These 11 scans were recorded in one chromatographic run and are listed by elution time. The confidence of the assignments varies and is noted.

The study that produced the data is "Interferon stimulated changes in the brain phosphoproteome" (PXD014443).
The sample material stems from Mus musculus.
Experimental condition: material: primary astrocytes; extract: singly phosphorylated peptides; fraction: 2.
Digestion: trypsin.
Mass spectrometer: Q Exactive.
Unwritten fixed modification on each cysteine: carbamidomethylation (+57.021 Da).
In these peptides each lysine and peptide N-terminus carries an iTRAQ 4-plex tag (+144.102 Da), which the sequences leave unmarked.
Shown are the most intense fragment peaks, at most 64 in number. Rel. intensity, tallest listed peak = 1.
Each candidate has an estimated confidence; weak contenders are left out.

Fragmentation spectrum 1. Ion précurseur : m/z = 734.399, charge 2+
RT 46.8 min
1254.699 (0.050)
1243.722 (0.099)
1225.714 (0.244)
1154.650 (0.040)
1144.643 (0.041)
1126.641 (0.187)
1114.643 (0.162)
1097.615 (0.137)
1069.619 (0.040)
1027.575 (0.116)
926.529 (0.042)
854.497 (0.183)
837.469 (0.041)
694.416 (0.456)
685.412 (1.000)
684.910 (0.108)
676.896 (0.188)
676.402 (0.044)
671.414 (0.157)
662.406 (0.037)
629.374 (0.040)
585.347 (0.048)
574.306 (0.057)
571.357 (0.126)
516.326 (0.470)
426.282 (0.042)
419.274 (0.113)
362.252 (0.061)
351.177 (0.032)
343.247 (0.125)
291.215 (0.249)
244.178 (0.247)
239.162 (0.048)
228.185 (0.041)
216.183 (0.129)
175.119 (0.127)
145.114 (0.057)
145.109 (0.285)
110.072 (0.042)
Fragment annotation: 291.215 (y1+ +K); 362.252 (y2+ +A); 419.274 (y3+ +G); 516.326 (y4+ +P); 244.178 (b1+ +V); 343.247 (b2+ +V); 629.374 (b5+ +TNA); 585.347 (y5-H3PO4+); 926.529 (y8-H3PO4+); 1027.575 (y9-H3PO4+); 1126.641 (y10-H3PO4+); 426.282 (b3-H2O+); 854.497 (b7-H3PO4+); 216.183 (a1+); 685.412 (precursor-H3PO4++); 145.109 (cleaved tag)
Interpretation: VVTNARS(+79.97)PGAK
Est. probability: 0.99

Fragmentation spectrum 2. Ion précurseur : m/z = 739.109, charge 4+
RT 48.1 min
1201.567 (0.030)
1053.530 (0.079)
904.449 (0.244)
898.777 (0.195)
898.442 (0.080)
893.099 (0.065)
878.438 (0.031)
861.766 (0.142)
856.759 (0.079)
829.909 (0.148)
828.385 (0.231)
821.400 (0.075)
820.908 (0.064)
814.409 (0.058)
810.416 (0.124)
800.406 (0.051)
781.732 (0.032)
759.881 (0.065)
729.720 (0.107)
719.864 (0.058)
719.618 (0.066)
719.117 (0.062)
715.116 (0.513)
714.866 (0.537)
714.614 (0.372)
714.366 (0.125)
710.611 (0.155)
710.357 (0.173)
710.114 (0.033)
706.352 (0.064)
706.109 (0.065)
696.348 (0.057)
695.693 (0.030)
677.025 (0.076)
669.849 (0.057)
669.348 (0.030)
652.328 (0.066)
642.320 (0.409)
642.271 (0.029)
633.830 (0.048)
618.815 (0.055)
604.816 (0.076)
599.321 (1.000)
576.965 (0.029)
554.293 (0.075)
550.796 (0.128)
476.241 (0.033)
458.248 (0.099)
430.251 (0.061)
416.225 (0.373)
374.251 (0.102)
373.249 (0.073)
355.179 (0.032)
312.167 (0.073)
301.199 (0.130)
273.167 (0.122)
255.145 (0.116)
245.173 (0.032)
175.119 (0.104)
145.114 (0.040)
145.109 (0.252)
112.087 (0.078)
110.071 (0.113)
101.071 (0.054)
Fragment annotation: 175.119 (y1+ +R); 416.225 (y4+ +SGP); 642.320 (y6+ +PE); 828.385 (y8+ +GE); 550.796 (y9++ +K); 599.321 (y10++ +P); 273.167 (b1+ +Q); 458.248 (b3+ +GQ); 652.328 (b5+ +GH); 355.179 (b6++ +G); 476.241 (b8++ +LE); 554.293 (b9++ +R); 618.815 (b10++ +E); 759.881 (b13++ +PGQ); 255.145 (y2-NH3+); 312.167 (y3-NH3+); 633.830 (y11-H3PO4++); 669.348 (y12-H3PO4++); 810.416 (y15-H3PO4++); 829.909 (b15-H3PO4++); 878.438 (b16-H3PO4++); 245.173 (a1+); 430.251 (a3+); 714.614 (precursor-H3PO4++++); 101.071 (imm Q); 110.071 (imm H); 112.087 (imm R-NH3); 145.109 (cleaved tag); 714.866 (precursor-H3PO4++++ iso1); 715.116 (precursor-H3PO4++++ iso2)
Interpretation: QGQGHGLEREPGQAS(+79.97)PKGEPESGPR
Est. probability: 0.99

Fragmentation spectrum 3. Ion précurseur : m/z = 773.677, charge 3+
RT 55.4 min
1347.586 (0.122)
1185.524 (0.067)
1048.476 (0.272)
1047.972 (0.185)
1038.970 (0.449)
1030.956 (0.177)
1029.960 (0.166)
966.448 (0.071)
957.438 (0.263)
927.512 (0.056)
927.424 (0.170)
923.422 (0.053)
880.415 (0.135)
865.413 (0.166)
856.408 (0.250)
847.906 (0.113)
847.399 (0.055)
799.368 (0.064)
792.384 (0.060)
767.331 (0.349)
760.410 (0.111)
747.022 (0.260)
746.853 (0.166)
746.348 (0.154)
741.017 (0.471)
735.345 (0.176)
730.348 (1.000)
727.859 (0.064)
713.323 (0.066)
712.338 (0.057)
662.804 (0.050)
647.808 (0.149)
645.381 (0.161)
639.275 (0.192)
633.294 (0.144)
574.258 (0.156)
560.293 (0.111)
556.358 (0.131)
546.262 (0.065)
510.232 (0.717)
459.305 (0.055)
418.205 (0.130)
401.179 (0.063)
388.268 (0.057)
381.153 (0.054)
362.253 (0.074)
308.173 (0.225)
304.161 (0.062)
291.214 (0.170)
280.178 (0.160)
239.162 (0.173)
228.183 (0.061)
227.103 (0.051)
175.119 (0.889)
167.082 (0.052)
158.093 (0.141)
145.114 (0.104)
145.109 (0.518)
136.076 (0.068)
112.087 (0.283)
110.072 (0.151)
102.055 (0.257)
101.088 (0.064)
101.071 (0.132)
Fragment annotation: 175.119 (y1+ +R); 304.161 (y2+ +E); 418.205 (y3+ +N); 546.262 (y4+ +Q); 633.294 (y5+ +S); 730.348 (y6+ +P); 308.173 (b1+ +Y); 510.232 (b3+ +SD); 639.275 (b4+ +E); 767.331 (b5+ +Q); 880.415 (b6+ +L); 647.808 (b10++); 158.093 (y1-NH3+); 401.179 (y3-NH3+); 712.338 (y6-H2O+); 713.323 (y6-NH3+); 799.368 (y7-H3PO4+); 927.424 (y8-H3PO4+); 727.859 (y13-H3PO4++); 856.408 (y15-H3PO4++); 957.438 (y17-H3PO4++); 746.348 (b12-H3PO4++); 280.178 (a1+); 741.017 (precursor-H3PO4+++); 101.071 (imm Q); 102.055 (imm E); 112.087 (imm R-NH3); 136.076 (imm Y); 145.109 (cleaved tag); 746.853 (b12-H3PO4++ iso1)
Interpretation: YSDEQLNSGRQS(+79.97)PSQNER
Est. probability: 0.99

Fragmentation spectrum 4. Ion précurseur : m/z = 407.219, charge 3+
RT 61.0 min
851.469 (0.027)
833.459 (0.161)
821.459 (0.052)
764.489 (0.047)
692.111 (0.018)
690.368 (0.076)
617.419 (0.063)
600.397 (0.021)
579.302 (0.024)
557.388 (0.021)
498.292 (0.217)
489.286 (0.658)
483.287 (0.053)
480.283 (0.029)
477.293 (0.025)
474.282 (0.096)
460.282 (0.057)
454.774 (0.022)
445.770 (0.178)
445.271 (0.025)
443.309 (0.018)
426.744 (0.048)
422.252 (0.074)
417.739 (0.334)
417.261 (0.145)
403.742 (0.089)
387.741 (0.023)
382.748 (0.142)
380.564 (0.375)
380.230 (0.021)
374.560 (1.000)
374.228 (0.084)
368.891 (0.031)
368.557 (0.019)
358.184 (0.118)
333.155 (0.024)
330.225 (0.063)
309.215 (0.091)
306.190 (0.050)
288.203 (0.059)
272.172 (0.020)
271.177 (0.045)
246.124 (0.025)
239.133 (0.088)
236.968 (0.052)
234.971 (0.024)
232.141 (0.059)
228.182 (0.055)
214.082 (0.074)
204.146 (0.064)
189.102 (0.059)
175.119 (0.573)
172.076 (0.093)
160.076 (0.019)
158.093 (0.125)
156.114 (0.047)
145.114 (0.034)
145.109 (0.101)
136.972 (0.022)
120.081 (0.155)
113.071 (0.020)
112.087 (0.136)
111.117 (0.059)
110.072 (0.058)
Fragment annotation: 175.119 (y1+ +R); 288.203 (y2+ +L); 617.419 (y4+ +GK); 309.215 (y4++); 764.489 (y5+ +F); 382.748 (y5++); 232.141 (b1+ +S); 158.093 (y1-NH3+); 271.177 (y2-NH3+); 600.397 (y4-NH3+); 417.261 (y6-H3PO4++); 445.770 (y7-H3PO4++); 358.184 (b3-H3PO4+); 417.739 (b6-H3PO4++); 474.282 (b7-H3PO4++); 204.146 (a1+); 374.560 (precursor-H3PO4+++); 330.225 (internal-GK); 443.309 (internal-GKL); 477.293 (internal-FGK); 112.087 (imm R-NH3); 120.081 (imm F); 145.109 (cleaved tag)
Interpretation: SGS(+79.97)FGKLR
Est. probability: 0.98

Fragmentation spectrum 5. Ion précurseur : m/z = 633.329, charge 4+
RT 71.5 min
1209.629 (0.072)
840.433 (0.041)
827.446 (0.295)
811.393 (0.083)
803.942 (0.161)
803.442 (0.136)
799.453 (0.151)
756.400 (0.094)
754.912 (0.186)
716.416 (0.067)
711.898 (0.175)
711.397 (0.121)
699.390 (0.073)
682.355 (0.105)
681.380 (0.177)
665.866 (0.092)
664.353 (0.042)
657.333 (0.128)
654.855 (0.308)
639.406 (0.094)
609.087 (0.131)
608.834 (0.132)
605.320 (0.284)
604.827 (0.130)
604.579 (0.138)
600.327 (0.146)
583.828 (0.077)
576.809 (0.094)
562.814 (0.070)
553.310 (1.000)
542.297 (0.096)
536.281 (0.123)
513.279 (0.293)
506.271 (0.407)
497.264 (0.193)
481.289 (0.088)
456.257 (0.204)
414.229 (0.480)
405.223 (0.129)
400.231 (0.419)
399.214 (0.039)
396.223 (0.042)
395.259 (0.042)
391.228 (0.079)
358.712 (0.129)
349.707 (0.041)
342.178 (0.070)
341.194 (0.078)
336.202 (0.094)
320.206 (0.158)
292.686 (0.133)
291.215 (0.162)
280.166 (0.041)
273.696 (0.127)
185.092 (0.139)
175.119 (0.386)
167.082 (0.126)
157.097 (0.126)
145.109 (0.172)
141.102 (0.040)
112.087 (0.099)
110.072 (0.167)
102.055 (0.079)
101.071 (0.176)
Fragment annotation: 175.119 (y1+ +R); 456.257 (y4+ +PPS); 553.310 (y5+ +P); 682.355 (y6+ +E); 811.393 (y7+ +E); 542.297 (y8++ +K); 699.390 (b5+); 827.446 (b6+ +Q); 414.229 (b6++); 506.271 (b8++ +PS); 562.814 (b9++ +L); 341.194 (y3-H2O+); 342.178 (y3-NH3+); 576.809 (y9-H3PO4++); 1209.629 (y10-H3PO4+); 605.320 (y10-H3PO4++); 654.855 (y11-H3PO4++); 711.397 (y12-H3PO4++); 754.912 (y13-H3PO4++); 803.442 (y14-H3PO4++); 399.214 (b2-NH3+); 681.380 (b5-H2O+); 405.223 (b6-H2O++); 497.264 (b8-H2O++); 799.453 (a6+); 608.834 (precursor-H3PO4++++); 157.097 (internal-VG); 167.082 (internal-PS-H2O); 185.092 (internal-PS); 101.071 (imm Q); 102.055 (imm E); 112.087 (imm R-NH3); 145.109 (cleaved tag); 609.087 (precursor-H3PO4++++ iso1); 711.898 (y12-H3PO4++ iso1); 803.942 (y14-H3PO4++ iso1)
Interpretation: DRPVSQPSLVGS(+79.97)KEEPPPSR
Est. probability: 0.99

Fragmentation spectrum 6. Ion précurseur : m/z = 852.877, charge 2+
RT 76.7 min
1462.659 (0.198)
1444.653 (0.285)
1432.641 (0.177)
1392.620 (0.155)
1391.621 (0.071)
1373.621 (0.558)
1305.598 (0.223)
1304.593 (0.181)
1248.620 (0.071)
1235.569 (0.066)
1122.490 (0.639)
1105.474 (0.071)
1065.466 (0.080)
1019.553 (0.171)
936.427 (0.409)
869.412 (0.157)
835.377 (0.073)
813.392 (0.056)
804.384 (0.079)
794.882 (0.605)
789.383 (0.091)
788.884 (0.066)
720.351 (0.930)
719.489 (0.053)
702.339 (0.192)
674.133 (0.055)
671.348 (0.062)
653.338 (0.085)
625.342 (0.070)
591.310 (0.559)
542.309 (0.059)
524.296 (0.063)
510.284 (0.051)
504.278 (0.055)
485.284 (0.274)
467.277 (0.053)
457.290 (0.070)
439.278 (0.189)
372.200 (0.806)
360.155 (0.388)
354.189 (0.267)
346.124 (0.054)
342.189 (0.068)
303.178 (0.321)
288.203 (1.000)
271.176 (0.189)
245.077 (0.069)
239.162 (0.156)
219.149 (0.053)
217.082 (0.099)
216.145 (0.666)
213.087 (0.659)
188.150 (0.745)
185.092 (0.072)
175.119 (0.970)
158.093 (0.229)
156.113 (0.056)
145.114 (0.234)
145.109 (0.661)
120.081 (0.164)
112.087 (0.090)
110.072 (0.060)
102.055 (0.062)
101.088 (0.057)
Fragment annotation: 175.119 (y1+ +R); 288.203 (y2+ +L); 504.278 (y4+ +SE); 591.310 (y5+ +S); 720.351 (y6+ +E); 835.377 (y7+ +D); 936.427 (y8+ +T); 1065.466 (y9+ +E); 1122.490 (y10+ +G); 1235.569 (y11+ +L); 216.145 (b1+ +A); 303.178 (b2+ +S); 158.093 (y1-NH3+); 271.176 (y2-NH3+); 702.339 (y6-H2O+); 1105.474 (y10-NH3+); 1304.593 (y12-H3PO4+); 1391.621 (y13-H3PO4+); 372.200 (b3-H3PO4+); 485.284 (b4-H3PO4+); 542.309 (b5-H3PO4+); 671.348 (b6-H3PO4+); 1432.641 (b13-H3PO4+); 188.150 (a1+); 217.082 (internal-TD); 245.077 (internal-DE); 346.124 (internal-ETD); 102.055 (imm E); 112.087 (imm R-NH3); 145.109 (cleaved tag); 1305.598 (y12-H3PO4+ iso1)
Interpretation: ASS(+79.97)LGETDESSELR
Est. probability: 0.99

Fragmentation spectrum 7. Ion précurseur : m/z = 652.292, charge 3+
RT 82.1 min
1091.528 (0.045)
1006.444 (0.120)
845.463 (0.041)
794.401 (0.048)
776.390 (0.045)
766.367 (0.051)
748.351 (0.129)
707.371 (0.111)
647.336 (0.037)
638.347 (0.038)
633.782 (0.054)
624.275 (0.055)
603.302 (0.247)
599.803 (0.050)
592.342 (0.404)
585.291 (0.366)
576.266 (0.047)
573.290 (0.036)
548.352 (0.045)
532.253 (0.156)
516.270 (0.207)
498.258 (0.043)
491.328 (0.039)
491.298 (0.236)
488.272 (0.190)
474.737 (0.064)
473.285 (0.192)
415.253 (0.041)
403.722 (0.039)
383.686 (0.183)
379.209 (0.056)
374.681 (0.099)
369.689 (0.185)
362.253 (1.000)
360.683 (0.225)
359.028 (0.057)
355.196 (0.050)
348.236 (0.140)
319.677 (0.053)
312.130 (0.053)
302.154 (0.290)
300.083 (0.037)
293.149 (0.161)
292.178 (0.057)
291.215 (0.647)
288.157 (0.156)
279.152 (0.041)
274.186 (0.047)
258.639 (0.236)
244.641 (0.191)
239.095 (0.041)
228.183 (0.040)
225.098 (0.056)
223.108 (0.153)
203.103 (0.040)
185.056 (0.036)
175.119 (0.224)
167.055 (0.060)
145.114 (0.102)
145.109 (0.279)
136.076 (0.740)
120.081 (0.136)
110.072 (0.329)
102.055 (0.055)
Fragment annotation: 291.215 (y1+ +K); 362.253 (y2+ +A); 491.298 (y3+ +E); 592.342 (y4+ +T); 707.371 (y5+ +D); 794.401 (y6+ +S); 292.178 (b1+ +F); 379.209 (b2+ +S); 516.270 (b3+ +H); 258.639 (b3++); 603.302 (b4+ +S); 302.154 (b4++); 766.367 (b5+ +Y); 383.686 (b5++); 274.186 (y1-NH3+); 473.285 (y3-H2O+); 776.390 (y6-H2O+); 1091.528 (y9-H3PO4+); 498.258 (b3-H2O+); 585.291 (b4-H2O+); 293.149 (b4-H2O++); 748.351 (b5-H2O+); 374.681 (b5-H2O++); 474.737 (b7-H3PO4++); 532.253 (b8-H3PO4++); 488.272 (a3+); 225.098 (internal-SH); 312.130 (internal-SHS); 102.055 (imm E); 110.072 (imm H); 120.081 (imm F); 136.076 (imm Y); 145.109 (cleaved tag)
Interpretation: FSHSYLS(+79.97)DSDTEAK
Est. probability: 0.99

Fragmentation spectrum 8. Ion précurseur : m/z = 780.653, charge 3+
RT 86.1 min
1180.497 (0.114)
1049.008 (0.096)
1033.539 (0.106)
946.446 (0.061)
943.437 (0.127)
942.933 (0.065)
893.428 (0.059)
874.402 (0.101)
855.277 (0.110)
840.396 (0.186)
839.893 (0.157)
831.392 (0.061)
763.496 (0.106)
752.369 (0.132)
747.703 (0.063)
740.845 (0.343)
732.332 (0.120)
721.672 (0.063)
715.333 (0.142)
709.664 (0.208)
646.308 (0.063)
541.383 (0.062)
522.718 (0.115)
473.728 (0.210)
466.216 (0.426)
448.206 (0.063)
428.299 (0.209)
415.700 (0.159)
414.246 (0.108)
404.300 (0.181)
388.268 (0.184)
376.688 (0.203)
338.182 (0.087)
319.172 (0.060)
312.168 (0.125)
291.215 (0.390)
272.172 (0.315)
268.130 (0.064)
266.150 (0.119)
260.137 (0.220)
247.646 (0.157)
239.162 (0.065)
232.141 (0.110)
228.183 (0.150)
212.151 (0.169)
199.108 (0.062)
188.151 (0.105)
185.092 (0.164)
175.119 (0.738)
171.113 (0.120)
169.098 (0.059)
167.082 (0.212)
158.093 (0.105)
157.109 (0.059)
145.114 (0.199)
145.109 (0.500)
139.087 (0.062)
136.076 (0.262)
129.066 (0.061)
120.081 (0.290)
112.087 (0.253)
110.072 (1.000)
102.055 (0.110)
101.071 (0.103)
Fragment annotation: 175.119 (y1+ +R); 338.182 (y2+ +Y); 247.646 (y3++ +R); 312.168 (y4++ +E); 752.369 (y5+ +E); 376.688 (y5++); 260.137 (b1+ +D); 157.109 (y1-H2O+); 158.093 (y1-NH3+); 740.845 (y12-H3PO4++); 839.893 (y14-H3PO4++); 466.216 (b3-H3PO4+); 232.141 (a1+); 102.055 (imm E); 110.072 (imm H); 112.087 (imm R-NH3); 120.081 (imm F); 136.076 (imm Y); 145.109 (cleaved tag); 840.396 (y14-H3PO4++ iso1)
Interpretation: DHS(+79.97)PTPS(+79.97)VFNSDEERYR
Est. probability: 0.45
Lower-ranked matches: DHS(+79.97)PTPSVFNS(+79.97)DEERYR, 0.45
These differ only in where the modification sits.

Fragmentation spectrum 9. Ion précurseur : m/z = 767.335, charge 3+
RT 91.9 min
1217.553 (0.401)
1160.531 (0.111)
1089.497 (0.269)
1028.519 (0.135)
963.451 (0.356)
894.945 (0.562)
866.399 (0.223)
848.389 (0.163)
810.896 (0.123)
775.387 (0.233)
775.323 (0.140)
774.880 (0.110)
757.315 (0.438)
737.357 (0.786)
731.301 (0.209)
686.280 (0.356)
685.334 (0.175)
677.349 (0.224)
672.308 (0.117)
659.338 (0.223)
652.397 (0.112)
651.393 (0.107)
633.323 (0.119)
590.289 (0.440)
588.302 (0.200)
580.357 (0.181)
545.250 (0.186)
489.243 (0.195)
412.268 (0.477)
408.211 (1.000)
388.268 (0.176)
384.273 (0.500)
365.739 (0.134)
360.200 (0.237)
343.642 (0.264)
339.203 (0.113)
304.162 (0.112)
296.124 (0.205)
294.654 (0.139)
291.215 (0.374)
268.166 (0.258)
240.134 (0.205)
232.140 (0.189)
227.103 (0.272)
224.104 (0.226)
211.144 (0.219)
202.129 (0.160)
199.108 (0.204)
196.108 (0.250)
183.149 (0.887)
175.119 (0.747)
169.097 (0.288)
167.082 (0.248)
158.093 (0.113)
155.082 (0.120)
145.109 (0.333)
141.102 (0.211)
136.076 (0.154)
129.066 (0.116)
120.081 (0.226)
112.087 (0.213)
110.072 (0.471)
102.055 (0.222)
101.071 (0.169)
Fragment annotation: 175.119 (y1+ +R); 232.140 (y2+ +G); 360.200 (y3+ +Q); 489.243 (y4+ +E); 590.289 (y5+ +T); 737.357 (y6+ +F); 866.399 (y7+ +E); 963.451 (y8+ +P); 775.323 (b6+); 158.093 (y1-NH3+); 848.389 (y7-H2O+); 1089.497 (y10-H3PO4+); 545.250 (y10-H3PO4++); 1160.531 (y11-H3PO4+); 1217.553 (y12-H3PO4+); 408.211 (b3-H3PO4+); 686.280 (b5-H2O+); 343.642 (b5-H2O++); 677.349 (b6-H3PO4+); 757.315 (b6-H2O+); 129.066 (internal-GA); 141.102 (internal-AP-CO); 169.097 (internal-AP); 183.149 (internal-PI-CO); 199.108 (internal-PT); 211.144 (internal-PI); 227.103 (internal-PE); 268.166 (internal-PIG); 339.203 (internal-APIG); 101.071 (imm Q); 102.055 (imm E); 110.072 (imm H); 112.087 (imm R-NH3); 120.081 (imm F); 145.109 (cleaved tag)
Interpretation: HGS(+79.97)PTAPIGAGS(+79.97)PEFTEQGR
Est. probability: 0.98

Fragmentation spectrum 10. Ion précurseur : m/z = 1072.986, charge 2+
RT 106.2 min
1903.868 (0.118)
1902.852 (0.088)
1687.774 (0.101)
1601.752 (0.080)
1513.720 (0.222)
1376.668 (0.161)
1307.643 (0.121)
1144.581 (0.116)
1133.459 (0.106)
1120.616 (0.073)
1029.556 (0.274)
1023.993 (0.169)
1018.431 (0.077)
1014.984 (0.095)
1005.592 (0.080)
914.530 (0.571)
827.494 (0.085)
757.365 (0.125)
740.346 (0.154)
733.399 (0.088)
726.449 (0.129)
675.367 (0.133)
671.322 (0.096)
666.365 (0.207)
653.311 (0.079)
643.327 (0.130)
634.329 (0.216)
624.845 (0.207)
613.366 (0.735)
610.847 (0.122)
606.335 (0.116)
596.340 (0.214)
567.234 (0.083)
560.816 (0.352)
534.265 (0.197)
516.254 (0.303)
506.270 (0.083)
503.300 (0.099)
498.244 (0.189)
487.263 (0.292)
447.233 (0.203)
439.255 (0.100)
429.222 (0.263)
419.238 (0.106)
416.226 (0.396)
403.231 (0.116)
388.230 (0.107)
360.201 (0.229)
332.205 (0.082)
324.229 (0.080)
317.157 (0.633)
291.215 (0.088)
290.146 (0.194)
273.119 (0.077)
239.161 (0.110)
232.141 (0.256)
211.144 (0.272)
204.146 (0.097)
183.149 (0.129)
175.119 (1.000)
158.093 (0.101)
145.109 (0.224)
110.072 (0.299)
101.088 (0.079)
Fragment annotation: 175.119 (y1+ +R); 290.146 (y2+ +D); 403.231 (y3+ +I); 613.366 (y5+ +PL); 726.449 (y6+ +L); 827.494 (y7+ +T); 914.530 (y8+ +S); 1029.556 (y9+ +D); 1144.581 (y10+ +D); 1307.643 (y11+ +Y); 232.141 (b1+ +S); 360.201 (b2+ +Q); 447.233 (b3+ +S); 534.265 (b4+ +S); 671.322 (b5+ +H); 158.093 (y1-NH3+); 273.119 (y2-NH3+); 596.340 (y5-NH3+); 1376.668 (y12-H3PO4+); 1513.720 (y13-H3PO4+); 757.365 (y13-H3PO4++); 1687.774 (y15-H3PO4+); 429.222 (b3-H2O+); 516.254 (b4-H2O+); 653.311 (b5-H2O+); 740.346 (b6-H3PO4+); 1018.431 (b8-H3PO4+); 1133.459 (b9-H3PO4+); 567.234 (b9-H3PO4++); 204.146 (a1+); 332.205 (a2+); 419.238 (a3+); 506.270 (a4+); 643.327 (a5+); 1023.993 (precursor-H3PO4++); 183.149 (internal-LP-CO); 211.144 (internal-LP); 324.229 (internal-LPL); 439.255 (internal-PLID); 110.072 (imm H); 145.109 (cleaved tag)
Interpretation: SQSSHS(+79.97)YDDSTLPLIDR
Est. probability: 0.99

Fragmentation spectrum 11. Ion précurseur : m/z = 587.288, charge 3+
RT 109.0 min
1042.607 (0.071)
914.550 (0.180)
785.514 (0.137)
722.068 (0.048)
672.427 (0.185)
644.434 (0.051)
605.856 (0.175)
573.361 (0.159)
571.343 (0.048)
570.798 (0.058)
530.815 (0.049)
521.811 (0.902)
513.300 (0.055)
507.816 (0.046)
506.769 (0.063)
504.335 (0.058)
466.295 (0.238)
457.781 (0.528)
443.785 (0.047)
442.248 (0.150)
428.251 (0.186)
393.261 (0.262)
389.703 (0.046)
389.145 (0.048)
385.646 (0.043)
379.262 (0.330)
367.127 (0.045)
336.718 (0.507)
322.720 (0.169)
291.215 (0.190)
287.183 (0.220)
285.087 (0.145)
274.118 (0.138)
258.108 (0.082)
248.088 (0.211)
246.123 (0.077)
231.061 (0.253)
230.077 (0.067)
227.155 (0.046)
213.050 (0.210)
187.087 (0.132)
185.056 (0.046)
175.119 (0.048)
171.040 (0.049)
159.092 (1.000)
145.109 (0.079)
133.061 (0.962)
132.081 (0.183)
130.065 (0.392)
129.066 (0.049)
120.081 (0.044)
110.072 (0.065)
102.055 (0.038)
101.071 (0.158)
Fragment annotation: 133.061 (y1+ +N); 248.088 (y2+ +D); 504.335 (b2+ +SK); 442.248 (b5++ +S(+79.97)VI); 506.769 (b6++ +E); 570.798 (b7++ +Q); 230.077 (y2-H2O+); 231.061 (y2-NH3+); 573.361 (b3-H3PO4+); 287.183 (b3-H3PO4++); 672.427 (b4-H3PO4+); 336.718 (b4-H3PO4++); 785.514 (b5-H3PO4+); 393.261 (b5-H3PO4++); 914.550 (b6-H3PO4+); 457.781 (b6-H3PO4++); 1042.607 (b7-H3PO4+); 521.811 (b7-H3PO4++); 571.343 (b8-H3PO4++); 246.123 (internal-SW-CO); 258.108 (internal-EQ); 274.118 (internal-SW); 389.145 (internal-SWD); 101.071 (imm Q); 102.055 (imm E); 159.092 (imm W); 145.109 (cleaved tag)
Interpretation: SKS(+79.97)VIEQVSWDN
Est. probability: 0.85
Lower-ranked matches: S(+79.97)KSVIEQVSWDN, 0.15
These differ only in where the modification sits.